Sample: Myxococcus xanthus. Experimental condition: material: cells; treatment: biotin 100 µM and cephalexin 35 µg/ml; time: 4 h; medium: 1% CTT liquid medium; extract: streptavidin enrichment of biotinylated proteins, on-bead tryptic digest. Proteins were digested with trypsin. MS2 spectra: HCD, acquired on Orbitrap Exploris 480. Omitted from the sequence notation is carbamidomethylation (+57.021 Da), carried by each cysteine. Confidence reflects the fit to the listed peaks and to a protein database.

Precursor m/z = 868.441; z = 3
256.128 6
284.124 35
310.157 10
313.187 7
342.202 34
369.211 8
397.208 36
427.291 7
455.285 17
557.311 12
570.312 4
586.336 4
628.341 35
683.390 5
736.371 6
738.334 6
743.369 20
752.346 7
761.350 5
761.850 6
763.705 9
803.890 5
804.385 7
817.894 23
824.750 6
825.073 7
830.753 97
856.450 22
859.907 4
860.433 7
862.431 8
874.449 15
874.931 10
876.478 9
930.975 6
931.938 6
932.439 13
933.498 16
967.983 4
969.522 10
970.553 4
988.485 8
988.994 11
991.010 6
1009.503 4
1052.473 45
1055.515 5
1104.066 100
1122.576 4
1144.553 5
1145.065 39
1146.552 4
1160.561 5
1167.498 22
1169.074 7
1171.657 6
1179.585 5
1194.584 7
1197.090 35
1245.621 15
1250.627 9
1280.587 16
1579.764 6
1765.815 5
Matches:
  IPGEPEDDRALSK[+226.0776]LIDAPLGDR | low, 60%
Annotated peaks:
256.128 6 ?
284.124 35 internal PGE
310.157 10 ?
313.187 7 ?
342.202 34 internal LID
369.211 8 a_4
397.208 36 b_4
427.291 7 ?
455.285 17 ?
557.311 12 y_5
570.312 4 ?
586.336 4 ?
628.341 35 y_6
683.390 5 ?
736.371 6 ?
738.334 6 b_7
743.369 20 y_7
752.346 7 ?
761.350 5 ?
761.850 6 ?
763.705 9 ?
803.890 5 ?
804.385 7 ?
817.894 23 b_13²⁺
824.750 6 ?
825.073 7 ?
830.753 97 y_21³⁺
856.450 22 y_8
859.907 4 ?
860.433 7 ?
862.431 8 p-H2O³⁺
874.449 15 b_14²⁺
874.931 10 ?
876.478 9 ?
930.975 6 b_15²⁺
931.938 6 ?
932.439 13 ?
933.498 16 y_15²⁺
967.983 4 ?
969.522 10 y_9
970.553 4 ?
988.485 8 b_16²⁺
988.994 11 b_16²⁺ iso1
991.010 6 y_16²⁺
1009.503 4 ?
1052.473 45 ?
1055.515 5 y_17²⁺
1104.066 100 y_18²⁺
1122.576 4 ?
1144.553 5 ?
1145.065 39 ?
1146.552 4 ?
1160.561 5 ?
1167.498 22 ?
1169.074 7 ?
1171.657 6 ?
1179.585 5 ?
1194.584 7 ?
1197.090 35 y_20²⁺
1245.621 15 y_21²⁺
1250.627 9 ?
1280.587 16 b_12
1579.764 6 ?
1765.815 5 ?